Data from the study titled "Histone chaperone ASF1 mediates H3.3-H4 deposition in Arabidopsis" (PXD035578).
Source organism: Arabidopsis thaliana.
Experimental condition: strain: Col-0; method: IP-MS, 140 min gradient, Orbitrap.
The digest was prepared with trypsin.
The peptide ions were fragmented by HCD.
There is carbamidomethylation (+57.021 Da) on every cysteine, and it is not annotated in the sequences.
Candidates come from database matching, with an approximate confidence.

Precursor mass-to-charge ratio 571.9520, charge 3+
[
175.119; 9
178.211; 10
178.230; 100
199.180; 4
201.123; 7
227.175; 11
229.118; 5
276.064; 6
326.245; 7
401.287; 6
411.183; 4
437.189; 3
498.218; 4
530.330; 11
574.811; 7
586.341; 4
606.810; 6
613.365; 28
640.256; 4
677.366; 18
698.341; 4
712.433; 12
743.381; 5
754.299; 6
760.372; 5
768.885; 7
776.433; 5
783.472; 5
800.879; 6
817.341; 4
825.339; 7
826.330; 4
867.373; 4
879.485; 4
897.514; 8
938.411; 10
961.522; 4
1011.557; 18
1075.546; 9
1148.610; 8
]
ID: IDCIHNNAVM[+15.9949]ELLR, probability 0.99
Mods: oxidation on M10 | Chemical formula: C71H120N22O23S2 | Monoisotopic mass: 1712.8338 Da | Precursor mass error: +0.2 ppm | Intensity explained: 52% | Backbone bonds with an ion: 11 of 13 | Protein's organism: Arabidopsis thaliana | Neutral mass: 1712.834 Da
Ions assigned:
  175.119 y1
  201.123 a2
  229.118 b2
  401.287 y3
  411.183 internal CIH
  437.189 internal HNNA
  530.330 y4
  574.811 y10-CH4SO++
  606.810 y10++
  613.365 y5-CH4SO
  677.366 y5
  712.433 y6-CH4SO
  768.885 y13-CH4SO++
  776.433 y6
  783.472 y7-CH4SO
  800.879 y13++
  867.373 b7
  897.514 y8-CH4SO
  938.411 b8
  961.522 y8
  1011.557 y9-CH4SO
  1075.546 y9
  1148.610 y10-CH4SO